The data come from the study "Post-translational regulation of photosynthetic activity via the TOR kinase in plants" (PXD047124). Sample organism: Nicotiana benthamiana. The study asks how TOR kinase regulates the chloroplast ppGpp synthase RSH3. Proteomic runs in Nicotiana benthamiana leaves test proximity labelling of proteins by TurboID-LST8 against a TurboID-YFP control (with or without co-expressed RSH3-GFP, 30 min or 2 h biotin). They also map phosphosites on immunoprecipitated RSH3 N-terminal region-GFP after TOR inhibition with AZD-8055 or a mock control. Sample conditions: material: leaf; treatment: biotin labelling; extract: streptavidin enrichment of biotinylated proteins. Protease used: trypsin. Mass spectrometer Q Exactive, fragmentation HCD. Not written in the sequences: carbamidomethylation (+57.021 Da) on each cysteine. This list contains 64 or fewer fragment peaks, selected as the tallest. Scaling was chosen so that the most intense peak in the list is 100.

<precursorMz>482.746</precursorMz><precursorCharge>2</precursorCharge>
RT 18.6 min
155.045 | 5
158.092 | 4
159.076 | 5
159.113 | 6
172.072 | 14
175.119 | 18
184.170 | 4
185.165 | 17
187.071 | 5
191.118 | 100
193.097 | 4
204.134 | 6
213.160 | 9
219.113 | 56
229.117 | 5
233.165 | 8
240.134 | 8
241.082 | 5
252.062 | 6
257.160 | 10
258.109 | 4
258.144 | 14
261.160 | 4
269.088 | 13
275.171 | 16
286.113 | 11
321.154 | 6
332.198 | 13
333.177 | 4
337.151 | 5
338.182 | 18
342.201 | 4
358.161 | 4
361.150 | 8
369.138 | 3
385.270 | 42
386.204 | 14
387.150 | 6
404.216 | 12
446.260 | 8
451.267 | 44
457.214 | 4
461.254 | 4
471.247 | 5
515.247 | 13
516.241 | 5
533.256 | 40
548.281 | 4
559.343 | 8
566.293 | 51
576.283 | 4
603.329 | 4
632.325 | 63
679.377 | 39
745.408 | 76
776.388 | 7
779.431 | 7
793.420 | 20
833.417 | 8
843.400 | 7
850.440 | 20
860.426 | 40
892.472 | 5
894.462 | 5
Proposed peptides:
1) NGNLDLYR, 99%
Mods: none
Formula: C41H65N13O14
Calculated mass: 963.4774 Da
Intensity explained: 29%
Backbone bonds with an ion: 7 of 7
Measured neutral mass: 963.477 Da
Order taken from the database: none
Fragment ions: 175.119 y1; 338.182 y2; 451.267 y3; 566.293 y4; 679.377 y5; 793.420 y6; 850.440 y7; 172.072 b2; 286.113 b3; 158.092 y1-NH3; 321.154 y2-NH3; 548.281 y4-H2O; 776.388 y6-NH3; 833.417 y7-NH3; 155.045 b2-NH3; 269.088 b3-NH3; 342.201 int. LDL